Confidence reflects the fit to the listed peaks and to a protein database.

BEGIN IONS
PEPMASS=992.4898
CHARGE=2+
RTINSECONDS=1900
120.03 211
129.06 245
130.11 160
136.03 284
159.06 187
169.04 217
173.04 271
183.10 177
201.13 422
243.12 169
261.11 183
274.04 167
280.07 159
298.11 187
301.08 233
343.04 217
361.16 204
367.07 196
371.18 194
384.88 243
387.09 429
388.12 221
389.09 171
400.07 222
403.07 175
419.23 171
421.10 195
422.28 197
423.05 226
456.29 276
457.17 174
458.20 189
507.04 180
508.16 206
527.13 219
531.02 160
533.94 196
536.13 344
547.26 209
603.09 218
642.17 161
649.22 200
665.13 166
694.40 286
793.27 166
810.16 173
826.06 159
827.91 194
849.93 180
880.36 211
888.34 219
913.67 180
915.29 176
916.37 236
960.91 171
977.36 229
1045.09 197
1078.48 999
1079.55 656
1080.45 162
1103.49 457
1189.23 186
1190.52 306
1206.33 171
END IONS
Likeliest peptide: IDC[Carbamidomethyl]FLEQPTSVFGETLK
Conf.: 0.99
PTMs: carbamidomethylation on C3
Monoisotopic mass: 1982.9659 Da
Species: Drosophila melanogaster
Observed mass: 1982.965 Da
Order not shown by the fragments: I1-F4, E6-Q7, P8-T9, G13-K17
Interpreted peaks:
  120.03 imm(F)
  129.06 y1-18
  201.13 a2
  243.12 y2-17
  361.16 y3 or a3
  371.18 b3-18
  508.16 a4
  536.13 b4
  547.26 y5
  649.22 b5
  694.40 y6
  793.27 y7
  880.36 y8
  888.34 b7-18
  1078.48 y10
  1079.55 y10 isotope

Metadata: Species in the dataset: Drosophila melanogaster and Homo sapiens. Sample details: strain: S2. Enzymatic digestion was performed using trypsin. Data acquired on Orbitrap Fusion. Fragments were measured at unit resolution, so match them within 0.5 m/z.